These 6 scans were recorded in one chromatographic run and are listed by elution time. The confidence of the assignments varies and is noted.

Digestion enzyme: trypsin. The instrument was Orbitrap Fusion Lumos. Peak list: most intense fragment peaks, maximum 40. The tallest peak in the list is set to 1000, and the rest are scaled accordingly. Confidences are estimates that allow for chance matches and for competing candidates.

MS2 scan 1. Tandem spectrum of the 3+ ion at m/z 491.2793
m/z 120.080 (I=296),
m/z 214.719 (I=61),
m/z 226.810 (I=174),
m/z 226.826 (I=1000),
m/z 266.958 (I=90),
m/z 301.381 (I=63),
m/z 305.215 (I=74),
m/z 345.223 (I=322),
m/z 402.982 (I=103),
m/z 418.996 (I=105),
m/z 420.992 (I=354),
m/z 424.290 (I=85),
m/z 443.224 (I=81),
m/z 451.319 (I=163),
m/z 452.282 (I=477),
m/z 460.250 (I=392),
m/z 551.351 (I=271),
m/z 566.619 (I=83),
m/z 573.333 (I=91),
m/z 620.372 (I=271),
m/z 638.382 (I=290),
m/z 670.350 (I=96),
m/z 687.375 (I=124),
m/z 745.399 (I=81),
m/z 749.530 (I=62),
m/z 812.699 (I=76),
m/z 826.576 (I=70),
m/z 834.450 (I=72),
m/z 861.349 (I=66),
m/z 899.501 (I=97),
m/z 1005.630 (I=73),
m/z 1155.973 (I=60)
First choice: (+304.21)-FVSFNIN(+0.98)GLR (0.99)
Peak assignments:
m/z 120.080 (I=296) immonium F,
m/z 214.719 (I=61) unassigned,
m/z 226.810 (I=174) unassigned,
m/z 226.826 (I=1000) unassigned,
m/z 266.958 (I=90) unassigned,
m/z 301.381 (I=63) unassigned,
m/z 305.215 (I=74) whole tag,
m/z 345.223 (I=322) y3,
m/z 402.982 (I=103) unassigned,
m/z 418.996 (I=105) unassigned,
m/z 420.992 (I=354) unassigned,
m/z 424.290 (I=85) a1,
m/z 443.224 (I=81) y4-NH3,
m/z 451.319 (I=163) unassigned,
m/z 452.282 (I=477) b1,
m/z 460.250 (I=392) y4,
m/z 551.351 (I=271) b2,
m/z 566.619 (I=83) unassigned,
m/z 573.333 (I=91) y5,
m/z 620.372 (I=271) b3-H2O,
m/z 638.382 (I=290) b3,
m/z 670.350 (I=96) y6-NH3,
m/z 687.375 (I=124) y6,
m/z 745.399 (I=81) unassigned,
m/z 749.530 (I=62) unassigned,
m/z 812.699 (I=76) unassigned,
m/z 826.576 (I=70) unassigned,
m/z 834.450 (I=72) y7,
m/z 861.349 (I=66) unassigned,
m/z 899.501 (I=97) b5,
m/z 1005.630 (I=73) unassigned,
m/z 1155.973 (I=60) unassigned

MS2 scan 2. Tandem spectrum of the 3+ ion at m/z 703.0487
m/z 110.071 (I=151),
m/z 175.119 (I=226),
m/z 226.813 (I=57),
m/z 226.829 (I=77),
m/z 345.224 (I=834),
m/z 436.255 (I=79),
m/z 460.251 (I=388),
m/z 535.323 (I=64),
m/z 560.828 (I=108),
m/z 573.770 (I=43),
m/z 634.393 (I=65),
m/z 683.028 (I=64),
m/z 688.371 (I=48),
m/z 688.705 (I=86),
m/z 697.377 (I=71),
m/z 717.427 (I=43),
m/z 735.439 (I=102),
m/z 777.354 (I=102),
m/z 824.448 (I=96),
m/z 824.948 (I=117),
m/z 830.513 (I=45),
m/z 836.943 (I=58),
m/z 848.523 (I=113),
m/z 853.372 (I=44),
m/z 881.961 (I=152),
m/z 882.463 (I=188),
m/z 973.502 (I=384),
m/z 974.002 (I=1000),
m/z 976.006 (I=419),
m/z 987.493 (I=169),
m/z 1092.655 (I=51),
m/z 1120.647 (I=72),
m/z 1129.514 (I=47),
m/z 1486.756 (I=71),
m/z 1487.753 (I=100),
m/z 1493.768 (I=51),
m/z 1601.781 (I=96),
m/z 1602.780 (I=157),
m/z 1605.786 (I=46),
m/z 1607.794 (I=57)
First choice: no peptide assigned

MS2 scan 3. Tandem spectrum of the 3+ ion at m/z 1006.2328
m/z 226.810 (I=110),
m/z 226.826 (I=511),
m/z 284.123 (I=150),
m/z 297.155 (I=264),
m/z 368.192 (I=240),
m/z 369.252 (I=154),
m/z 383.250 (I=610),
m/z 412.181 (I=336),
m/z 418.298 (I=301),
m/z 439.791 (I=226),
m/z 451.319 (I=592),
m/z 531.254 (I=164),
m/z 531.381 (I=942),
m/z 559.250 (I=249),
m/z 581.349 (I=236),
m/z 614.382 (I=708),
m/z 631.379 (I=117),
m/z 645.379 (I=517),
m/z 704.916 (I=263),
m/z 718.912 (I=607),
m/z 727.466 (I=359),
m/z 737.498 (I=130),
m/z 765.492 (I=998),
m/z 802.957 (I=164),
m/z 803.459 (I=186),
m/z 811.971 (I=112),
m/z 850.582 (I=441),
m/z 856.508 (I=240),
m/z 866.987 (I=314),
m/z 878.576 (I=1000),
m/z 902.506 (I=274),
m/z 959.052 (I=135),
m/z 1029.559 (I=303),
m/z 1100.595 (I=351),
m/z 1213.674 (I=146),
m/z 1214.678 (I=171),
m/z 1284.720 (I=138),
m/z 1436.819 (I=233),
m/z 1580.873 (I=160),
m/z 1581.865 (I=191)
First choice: (+304.21)-IIHPLPAYTPGFDGWDDPLRK(+304.21) (0.35)
Peak assignments:
m/z 226.810 (I=110) unassigned,
m/z 226.826 (I=511) unassigned,
m/z 284.123 (I=150) unassigned,
m/z 297.155 (I=264) unassigned,
m/z 368.192 (I=240) unassigned,
m/z 369.252 (I=154) unassigned,
m/z 383.250 (I=610) b4^2,
m/z 412.181 (I=336) unassigned,
m/z 418.298 (I=301) b1,
m/z 439.791 (I=226) b5^2,
m/z 451.319 (I=592) y1,
m/z 531.254 (I=164) unassigned,
m/z 531.381 (I=942) b2,
m/z 559.250 (I=249) unassigned,
m/z 581.349 (I=236) unassigned,
m/z 614.382 (I=708) unassigned,
m/z 631.379 (I=117) unassigned,
m/z 645.379 (I=517) unassigned,
m/z 704.916 (I=263) unassigned,
m/z 718.912 (I=607) unassigned,
m/z 727.466 (I=359) unassigned,
m/z 737.498 (I=130) a4,
m/z 765.492 (I=998) b4,
m/z 802.957 (I=164) unassigned,
m/z 803.459 (I=186) unassigned,
m/z 811.971 (I=112) unassigned,
m/z 850.582 (I=441) a5,
m/z 856.508 (I=240) unassigned,
m/z 866.987 (I=314) unassigned,
m/z 878.576 (I=1000) b5,
m/z 902.506 (I=274) unassigned,
m/z 959.052 (I=135) unassigned,
m/z 1029.559 (I=303) unassigned,
m/z 1100.595 (I=351) unassigned,
m/z 1213.674 (I=146) unassigned,
m/z 1214.678 (I=171) unassigned,
m/z 1284.720 (I=138) unassigned,
m/z 1436.819 (I=233) unassigned,
m/z 1580.873 (I=160) unassigned,
m/z 1581.865 (I=191) unassigned

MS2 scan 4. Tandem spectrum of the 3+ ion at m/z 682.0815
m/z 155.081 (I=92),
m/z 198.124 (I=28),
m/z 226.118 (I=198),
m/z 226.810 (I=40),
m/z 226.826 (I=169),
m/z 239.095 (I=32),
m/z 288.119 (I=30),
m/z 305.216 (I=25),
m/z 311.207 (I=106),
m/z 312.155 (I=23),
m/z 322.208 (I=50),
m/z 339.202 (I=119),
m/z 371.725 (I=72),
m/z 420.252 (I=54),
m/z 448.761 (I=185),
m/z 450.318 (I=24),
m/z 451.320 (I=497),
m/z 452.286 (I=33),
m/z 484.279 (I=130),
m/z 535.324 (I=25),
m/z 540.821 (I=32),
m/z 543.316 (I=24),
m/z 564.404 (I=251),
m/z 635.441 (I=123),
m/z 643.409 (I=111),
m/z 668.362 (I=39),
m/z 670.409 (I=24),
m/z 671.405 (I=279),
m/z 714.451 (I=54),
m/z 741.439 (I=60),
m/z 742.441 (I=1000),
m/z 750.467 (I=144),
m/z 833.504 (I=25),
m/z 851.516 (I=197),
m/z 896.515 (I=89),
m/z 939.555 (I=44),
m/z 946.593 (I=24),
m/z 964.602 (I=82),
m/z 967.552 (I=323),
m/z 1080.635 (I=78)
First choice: (+304.21)-VN(-17.03)GIAPGAILTDALK(+304.21) (0.70)
Peak assignments:
m/z 155.081 (I=92) internal PG,
m/z 198.124 (I=28) unassigned,
m/z 226.118 (I=198) internal APG,
m/z 226.810 (I=40) unassigned,
m/z 226.826 (I=169) unassigned,
m/z 239.095 (I=32) unassigned,
m/z 288.119 (I=30) internal TDA,
m/z 305.216 (I=25) whole tag,
m/z 311.207 (I=106) unassigned,
m/z 312.155 (I=23) unassigned,
m/z 322.208 (I=50) unassigned,
m/z 339.202 (I=119) internal GIAP,
m/z 371.725 (I=72) unassigned,
m/z 420.252 (I=54) unassigned,
m/z 448.761 (I=185) unassigned,
m/z 450.318 (I=24) unassigned,
m/z 451.320 (I=497) y1,
m/z 452.286 (I=33) internal PGAIL,
m/z 484.279 (I=130) unassigned,
m/z 535.324 (I=25) unassigned,
m/z 540.821 (I=32) unassigned,
m/z 543.316 (I=24) unassigned,
m/z 564.404 (I=251) y2,
m/z 635.441 (I=123) y3,
m/z 643.409 (I=111) a4,
m/z 668.362 (I=39) unassigned,
m/z 670.409 (I=24) unassigned,
m/z 671.405 (I=279) b4,
m/z 714.451 (I=54) a5,
m/z 741.439 (I=60) unassigned,
m/z 742.441 (I=1000) b5,
m/z 750.467 (I=144) y4,
m/z 833.504 (I=25) y5-H2O,
m/z 851.516 (I=197) y5,
m/z 896.515 (I=89) b7,
m/z 939.555 (I=44) a8,
m/z 946.593 (I=24) y6-H2O,
m/z 964.602 (I=82) y6,
m/z 967.552 (I=323) b8,
m/z 1080.635 (I=78) b9

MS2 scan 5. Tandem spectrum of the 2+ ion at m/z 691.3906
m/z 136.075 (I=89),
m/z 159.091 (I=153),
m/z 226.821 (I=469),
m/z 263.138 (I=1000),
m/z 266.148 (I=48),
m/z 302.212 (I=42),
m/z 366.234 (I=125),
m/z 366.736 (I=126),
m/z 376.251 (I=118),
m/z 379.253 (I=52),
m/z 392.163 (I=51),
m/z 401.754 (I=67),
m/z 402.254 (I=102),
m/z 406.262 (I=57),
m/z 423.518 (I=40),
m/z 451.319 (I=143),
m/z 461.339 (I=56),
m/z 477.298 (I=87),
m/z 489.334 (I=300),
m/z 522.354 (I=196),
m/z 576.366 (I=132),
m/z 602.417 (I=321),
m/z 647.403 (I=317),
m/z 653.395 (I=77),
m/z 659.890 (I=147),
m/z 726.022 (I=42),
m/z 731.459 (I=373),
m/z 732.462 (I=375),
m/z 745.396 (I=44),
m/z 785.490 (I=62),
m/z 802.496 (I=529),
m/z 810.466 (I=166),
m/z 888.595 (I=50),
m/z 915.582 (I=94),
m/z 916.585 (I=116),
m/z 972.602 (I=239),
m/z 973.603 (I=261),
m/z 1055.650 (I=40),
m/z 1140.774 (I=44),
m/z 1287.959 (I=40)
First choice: (+304.21)-ALLEALGM(+15.99)PF (0.99)
Peak assignments:
m/z 136.075 (I=89) unassigned,
m/z 159.091 (I=153) unassigned,
m/z 226.821 (I=469) unassigned,
m/z 263.138 (I=1000) y2,
m/z 266.148 (I=48) unassigned,
m/z 302.212 (I=42) unassigned,
m/z 366.234 (I=125) unassigned,
m/z 366.736 (I=126) unassigned,
m/z 376.251 (I=118) b1,
m/z 379.253 (I=52) unassigned,
m/z 392.163 (I=51) y3-H2O,
m/z 401.754 (I=67) unassigned,
m/z 402.254 (I=102) unassigned,
m/z 406.262 (I=57) unassigned,
m/z 423.518 (I=40) unassigned,
m/z 451.319 (I=143) unassigned,
m/z 461.339 (I=56) a2,
m/z 477.298 (I=87) unassigned,
m/z 489.334 (I=300) b2,
m/z 522.354 (I=196) unassigned,
m/z 576.366 (I=132) unassigned,
m/z 602.417 (I=321) b3,
m/z 647.403 (I=317) unassigned,
m/z 653.395 (I=77) unassigned,
m/z 659.890 (I=147) unassigned,
m/z 726.022 (I=42) unassigned,
m/z 731.459 (I=373) b4,
m/z 732.462 (I=375) unassigned,
m/z 745.396 (I=44) unassigned,
m/z 785.490 (I=62) unassigned,
m/z 802.496 (I=529) b5,
m/z 810.466 (I=166) unassigned,
m/z 888.595 (I=50) unassigned,
m/z 915.582 (I=94) b6,
m/z 916.585 (I=116) unassigned,
m/z 972.602 (I=239) b7,
m/z 973.603 (I=261) b7 isotope,
m/z 1055.650 (I=40) unassigned,
m/z 1140.774 (I=44) unassigned,
m/z 1287.959 (I=40) unassigned

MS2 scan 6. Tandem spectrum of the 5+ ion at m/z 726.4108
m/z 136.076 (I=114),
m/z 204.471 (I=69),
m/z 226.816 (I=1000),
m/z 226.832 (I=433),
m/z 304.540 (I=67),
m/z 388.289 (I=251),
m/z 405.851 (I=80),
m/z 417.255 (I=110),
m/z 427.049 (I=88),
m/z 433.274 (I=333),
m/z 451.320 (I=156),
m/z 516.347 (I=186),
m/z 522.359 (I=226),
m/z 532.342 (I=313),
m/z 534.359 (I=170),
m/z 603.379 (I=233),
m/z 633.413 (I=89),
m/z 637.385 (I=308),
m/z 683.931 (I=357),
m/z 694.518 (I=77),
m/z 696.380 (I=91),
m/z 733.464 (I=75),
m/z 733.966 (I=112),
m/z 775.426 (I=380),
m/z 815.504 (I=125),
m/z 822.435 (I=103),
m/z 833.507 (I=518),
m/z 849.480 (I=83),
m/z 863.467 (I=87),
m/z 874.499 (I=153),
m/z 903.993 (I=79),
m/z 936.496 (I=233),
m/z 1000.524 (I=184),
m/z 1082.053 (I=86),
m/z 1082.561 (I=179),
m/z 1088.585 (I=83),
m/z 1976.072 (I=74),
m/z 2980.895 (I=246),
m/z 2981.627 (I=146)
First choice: (+304.21)-QVAN(+0.98)GVVDAFVHTVEQYVTK(+304.21)PVDAK(+304.21) (0.95)
Peak assignments:
m/z 136.076 (I=114) immonium Y,
m/z 204.471 (I=69) unassigned,
m/z 226.816 (I=1000) unassigned,
m/z 226.832 (I=433) unassigned,
m/z 304.540 (I=67) unassigned,
m/z 388.289 (I=251) unassigned,
m/z 405.851 (I=80) unassigned,
m/z 417.255 (I=110) y5^2,
m/z 427.049 (I=88) unassigned,
m/z 433.274 (I=333) b1,
m/z 451.320 (I=156) y1,
m/z 516.347 (I=186) internal TK(+304.21)-H2O,
m/z 522.359 (I=226) y2,
m/z 532.342 (I=313) b2,
m/z 534.359 (I=170) internal TK(+304.21),
m/z 603.379 (I=233) b3,
m/z 633.413 (I=89) y6^2,
m/z 637.385 (I=308) y3,
m/z 683.931 (I=357) y7^2,
m/z 694.518 (I=77) unassigned,
m/z 696.380 (I=91) unassigned,
m/z 733.464 (I=75) y8^2,
m/z 733.966 (I=112) y8^2 isotope,
m/z 775.426 (I=380) b5,
m/z 815.504 (I=125) y5-H2O,
m/z 822.435 (I=103) b13^2,
m/z 833.507 (I=518) y5,
m/z 849.480 (I=83) unassigned,
m/z 863.467 (I=87) b14-NH3^2,
m/z 874.499 (I=153) b6,
m/z 903.993 (I=79) unassigned,
m/z 936.496 (I=233) b15^2,
m/z 1000.524 (I=184) b16^2,
m/z 1082.053 (I=86) b17^2,
m/z 1082.561 (I=179) b17^2 isotope,
m/z 1088.585 (I=83) b8,
m/z 1976.072 (I=74) unassigned,
m/z 2980.895 (I=246) unassigned,
m/z 2981.627 (I=146) unassigned